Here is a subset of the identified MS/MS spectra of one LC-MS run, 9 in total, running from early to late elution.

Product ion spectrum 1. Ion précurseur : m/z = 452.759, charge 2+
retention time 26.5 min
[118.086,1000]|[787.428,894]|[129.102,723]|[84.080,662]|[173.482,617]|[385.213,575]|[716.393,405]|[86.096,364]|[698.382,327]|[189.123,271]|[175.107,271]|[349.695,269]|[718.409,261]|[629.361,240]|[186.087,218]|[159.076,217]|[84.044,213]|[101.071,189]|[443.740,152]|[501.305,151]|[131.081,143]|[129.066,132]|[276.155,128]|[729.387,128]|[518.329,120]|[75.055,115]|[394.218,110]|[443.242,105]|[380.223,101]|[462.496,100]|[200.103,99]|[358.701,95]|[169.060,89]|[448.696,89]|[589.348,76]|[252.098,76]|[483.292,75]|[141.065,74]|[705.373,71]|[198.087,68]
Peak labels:
118.086	y1 +V
189.123	y2 +A
276.155	y3 +S
501.305	b5
629.361	b6 +Q
716.393	b7 +S
358.701	b7²⁺
787.428	b8 +A
394.218	b8²⁺
483.292	b5-H2O
698.382	b7-H2O
349.695	b7-H2O²⁺
385.213	b8-H2O²⁺
131.081	internal-SA-CO
141.065	internal-SA-H2O
159.076	internal-SA
200.103	internal-AQ
84.044	imm(Q-NH3)
84.080	imm(K-NH3)
86.096	imm(L/I)
101.071	imm(Q)
Suggested sequence: KLSTAQSAV
Confidence: confident
Other possibilities: -
Residues the ladder does not order: K1-A5

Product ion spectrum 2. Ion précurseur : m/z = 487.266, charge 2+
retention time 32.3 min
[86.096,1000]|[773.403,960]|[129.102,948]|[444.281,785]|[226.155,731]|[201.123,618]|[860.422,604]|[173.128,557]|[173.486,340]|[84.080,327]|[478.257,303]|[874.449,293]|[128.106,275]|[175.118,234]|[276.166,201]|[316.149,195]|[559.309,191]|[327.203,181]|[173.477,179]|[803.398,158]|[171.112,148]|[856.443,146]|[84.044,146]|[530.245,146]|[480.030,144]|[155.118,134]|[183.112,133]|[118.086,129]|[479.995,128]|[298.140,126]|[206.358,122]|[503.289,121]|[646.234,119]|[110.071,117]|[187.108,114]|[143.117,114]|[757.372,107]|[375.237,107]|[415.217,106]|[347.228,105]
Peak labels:
118.086	y1 +V
347.228	y3 +KT
444.281	y4 +P
559.309	y5 +D
773.403	y7 +DV
874.449	y8 +T
201.123	b2 +VT
316.149	b3 +D
415.217	b4 +V
530.245	b5 +D
856.443	b8 +PKT
183.112	b2-H2O
298.140	b3-H2O
173.128	a2
478.257	precursor-H2O²⁺
226.155	internal-PK
327.203	internal-PKT
84.080	imm(K-NH3)
Suggested sequence: VTDVDPKTV
Confidence: confident
Other possibilities: -
Residues the ladder does not order: K7-T8

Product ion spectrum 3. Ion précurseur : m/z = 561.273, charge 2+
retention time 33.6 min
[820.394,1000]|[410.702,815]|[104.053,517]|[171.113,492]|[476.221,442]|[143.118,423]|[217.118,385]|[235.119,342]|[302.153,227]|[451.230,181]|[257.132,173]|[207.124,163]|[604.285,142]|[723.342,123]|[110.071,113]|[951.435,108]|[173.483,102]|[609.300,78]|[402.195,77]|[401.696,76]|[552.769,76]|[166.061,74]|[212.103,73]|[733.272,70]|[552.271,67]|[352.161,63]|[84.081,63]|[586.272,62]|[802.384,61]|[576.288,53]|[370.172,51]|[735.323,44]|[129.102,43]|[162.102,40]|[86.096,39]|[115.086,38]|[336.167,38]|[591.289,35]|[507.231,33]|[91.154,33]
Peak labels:
217.118	y2 +PT
451.230	y4 +PH
609.300	y6 +GT
723.342	y7 +N
820.394	y8 +P
410.702	y8²⁺
951.435	y9 +M
476.221	y9²⁺
171.113	b2 +AV
302.153	b3 +M
336.167	y3-H2O
591.289	y6-H2O
802.384	y8-H2O
401.696	y8-H2O²⁺
143.118	a2
207.124	internal-PH-CO
212.103	internal-PN
235.119	internal-PH
370.172	internal-PNGT
604.285	internal-PNGTPH
104.053	imm(M)
110.071	imm(H)
402.195	y8-H2O²⁺ isotope
Suggested sequence: AVMPNGTPHPT
Confidence: confident
Other possibilities: -
Residues the ladder does not order: A1-V2, G6-T7, P8-H9, P10-T11

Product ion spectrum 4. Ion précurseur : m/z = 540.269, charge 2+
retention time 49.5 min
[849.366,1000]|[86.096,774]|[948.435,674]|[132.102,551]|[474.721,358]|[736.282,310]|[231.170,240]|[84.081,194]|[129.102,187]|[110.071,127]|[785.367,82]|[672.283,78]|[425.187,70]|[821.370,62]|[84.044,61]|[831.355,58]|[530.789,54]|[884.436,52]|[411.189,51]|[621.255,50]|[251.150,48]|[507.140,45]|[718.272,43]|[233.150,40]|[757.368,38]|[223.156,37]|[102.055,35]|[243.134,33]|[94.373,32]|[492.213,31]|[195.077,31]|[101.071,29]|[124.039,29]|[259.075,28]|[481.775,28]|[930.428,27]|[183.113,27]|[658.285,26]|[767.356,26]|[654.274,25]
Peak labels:
132.102	y1 +I
231.170	y2 +V
492.213	b4
621.255	b5 +E
736.282	b6 +D
849.366	b7 +I
425.187	b7²⁺
948.435	b8 +V
474.721	b8²⁺
672.283	b6-CH4SO
718.272	b6-H2O
785.367	b7-CH4SO
831.355	b7-H2O
884.436	b8-CH4SO
930.428	b8-H2O
821.370	a7
507.140	internal-M(+15.99)DED
84.044	imm(E-H2O)
84.081	imm(K-NH3)
86.096	imm(L/I)
102.055	imm(E)
Suggested sequence: KTM(+15.99)DEDIVI
Confidence: confident
Other possibilities: -
Residues the ladder does not order: K1-D4

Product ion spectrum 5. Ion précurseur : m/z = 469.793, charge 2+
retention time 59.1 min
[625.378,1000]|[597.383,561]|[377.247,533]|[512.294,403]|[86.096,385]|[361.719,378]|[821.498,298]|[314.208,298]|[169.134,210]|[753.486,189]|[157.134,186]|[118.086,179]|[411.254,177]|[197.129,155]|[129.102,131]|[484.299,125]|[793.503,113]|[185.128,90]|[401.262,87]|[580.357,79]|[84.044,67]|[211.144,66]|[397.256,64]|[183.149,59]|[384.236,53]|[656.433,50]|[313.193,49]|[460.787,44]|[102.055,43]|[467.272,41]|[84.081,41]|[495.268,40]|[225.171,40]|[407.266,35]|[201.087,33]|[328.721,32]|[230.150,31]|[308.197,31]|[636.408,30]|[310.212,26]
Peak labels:
118.086	y1 +V
314.208	y3 +PV
384.236	b4
512.294	b5 +Q
625.378	b6 +L
313.193	b6²⁺
361.719	b7²⁺ +P
821.498	b8 +V
411.254	b8²⁺
495.268	b5-NH3
484.299	a5
597.383	a6
793.503	a8
460.787	precursor-H2O²⁺
169.134	internal-PV-CO
183.149	internal-LP-CO
197.129	internal-PV
211.144	internal-LP
310.212	internal-LPV
84.044	imm(Q-NH3)
86.096	imm(L/I)
Suggested sequence: RLGGQLPVV
Confidence: confident
Other possibilities: -
Residues the ladder does not order: R1-G4

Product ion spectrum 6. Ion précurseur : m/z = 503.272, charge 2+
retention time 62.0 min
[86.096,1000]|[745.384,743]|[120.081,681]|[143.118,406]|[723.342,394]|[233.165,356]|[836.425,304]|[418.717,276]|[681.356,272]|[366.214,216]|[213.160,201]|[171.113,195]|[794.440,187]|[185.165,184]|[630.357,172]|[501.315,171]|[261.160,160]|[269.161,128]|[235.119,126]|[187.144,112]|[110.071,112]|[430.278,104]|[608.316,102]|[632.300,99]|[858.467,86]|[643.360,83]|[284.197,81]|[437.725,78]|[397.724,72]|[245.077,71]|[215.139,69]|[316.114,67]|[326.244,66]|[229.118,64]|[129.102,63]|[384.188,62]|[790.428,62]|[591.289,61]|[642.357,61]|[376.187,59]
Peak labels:
430.278	y4
501.315	y5 +A
630.357	y6 +E
745.384	y7 +D
858.467	y8 +L
261.160	b2 +FL
376.187	b3 +D
437.725	b8²⁺
233.165	a2
229.118	internal-LD
245.077	internal-DE
316.114	internal-DEA
86.096	imm(L/I)
120.081	imm(F)
Suggested sequence: FLDEAAARL
Confidence: confident
Other possibilities: -
Residues the ladder does not order: A6-R8
Probable co-eluting peptide: GLLDQNPHL (2+), giving b2 171.113, y2 269.161, b3 284.197, y3 366.214, y5 608.316, y6 723.342, y7 836.425

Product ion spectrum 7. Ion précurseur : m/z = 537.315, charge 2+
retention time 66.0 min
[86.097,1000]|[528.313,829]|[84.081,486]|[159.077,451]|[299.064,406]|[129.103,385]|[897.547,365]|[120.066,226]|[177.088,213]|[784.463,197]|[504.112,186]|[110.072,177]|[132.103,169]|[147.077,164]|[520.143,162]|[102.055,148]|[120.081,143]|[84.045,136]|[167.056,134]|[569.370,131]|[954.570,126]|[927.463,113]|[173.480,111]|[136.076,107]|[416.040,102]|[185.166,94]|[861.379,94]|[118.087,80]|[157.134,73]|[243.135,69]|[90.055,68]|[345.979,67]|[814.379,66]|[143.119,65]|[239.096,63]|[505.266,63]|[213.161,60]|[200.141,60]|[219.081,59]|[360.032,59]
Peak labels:
120.066	y1 +T
177.088	y2 +G
505.266	y6
569.370	b5
784.463	b8 +TGG
897.547	b9 +L
954.570	b10 +G
102.055	y1-H2O
159.077	y2-H2O
528.313	precursor-H2O²⁺
84.081	imm(K-NH3)
86.097	imm(L/I)
Suggested sequence: KLLDVTGGLGT
Confidence: fairly confident
Other possibilities: -
Residues the ladder does not order: K1-V5, T6-G8

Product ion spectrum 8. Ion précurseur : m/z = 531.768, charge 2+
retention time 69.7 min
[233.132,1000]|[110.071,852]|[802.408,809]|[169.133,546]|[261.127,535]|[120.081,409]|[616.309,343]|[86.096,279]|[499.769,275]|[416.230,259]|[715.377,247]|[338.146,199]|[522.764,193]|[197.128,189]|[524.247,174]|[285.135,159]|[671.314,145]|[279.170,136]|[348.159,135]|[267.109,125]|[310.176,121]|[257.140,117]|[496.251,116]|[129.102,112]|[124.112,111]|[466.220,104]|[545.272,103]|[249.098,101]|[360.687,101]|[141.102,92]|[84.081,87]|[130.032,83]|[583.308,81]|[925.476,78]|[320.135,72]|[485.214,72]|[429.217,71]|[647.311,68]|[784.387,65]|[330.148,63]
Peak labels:
279.170	y2 +FL
416.230	y3 +H
545.272	y4 +E
616.309	y5 +A
715.377	y6 +V
802.408	y7 +S
261.127	b2 +M(+15.99)L
348.159	b3 +S
647.311	b6 +VAE
466.220	b8²⁺ +HF
197.128	b2-CH4SO
330.148	b3-H2O
429.217	b4-H2O
583.308	b6-CH4SO
233.132	a2
499.769	precursor-CH4SO²⁺
522.764	precursor-H2O²⁺
249.098	internal-EH-H2O
257.140	internal-HF-CO
267.109	internal-EH
285.135	internal-HF
320.135	internal-AEH-H2O
338.146	internal-AEH
485.214	internal-AEHF
86.096	imm(L/I)
110.071	imm(H)
120.081	imm(F)
Suggested sequence: M(+15.99)LSVAEHFL
Confidence: confident
Other possibilities: -
Residues the ladder does not order: M1-L2

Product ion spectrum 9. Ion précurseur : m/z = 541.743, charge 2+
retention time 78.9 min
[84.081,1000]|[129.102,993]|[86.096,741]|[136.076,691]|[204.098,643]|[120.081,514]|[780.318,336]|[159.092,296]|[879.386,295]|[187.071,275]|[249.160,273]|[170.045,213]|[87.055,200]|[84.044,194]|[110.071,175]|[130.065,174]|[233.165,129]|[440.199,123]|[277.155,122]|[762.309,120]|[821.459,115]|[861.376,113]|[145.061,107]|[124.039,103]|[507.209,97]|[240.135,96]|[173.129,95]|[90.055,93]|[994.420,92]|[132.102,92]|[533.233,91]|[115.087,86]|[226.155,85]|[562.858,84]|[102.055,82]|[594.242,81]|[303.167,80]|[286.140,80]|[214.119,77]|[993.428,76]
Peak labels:
90.055	y1 +A
204.098	y2 +N
303.167	y3 +V
277.155	b2 +YL
507.209	b4 +DD
594.242	b5 +S
780.318	b6 +W
879.386	b7 +V
993.428	b8 +N
187.071	y2-NH3
286.140	y3-NH3
762.309	b6-H2O
861.376	b7-H2O
249.160	a2
533.233	precursor-NH3²⁺
214.119	internal-VN
86.096	imm(L/I)
87.055	imm(N)
136.076	imm(Y)
159.092	imm(W)
Suggested sequence: YLDDSWVNA
Confidence: confident
Other possibilities: -
Residues the ladder does not order: Y1-L2

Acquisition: Derived from Homo sapiens. The sample: run type: fraction series; strain: SK-N-MC expressing HLA-A*02:01; material: cells; health: Ewing sarcoma; treatment: interferon gamma; dose: 100 IU/mL; time: 24 h; extract: HLA class I peptides (bb7.2 immunoprecipitation); fraction: 10. Protease: none. Mass spectrometer Orbitrap Fusion, fragmentation HCD.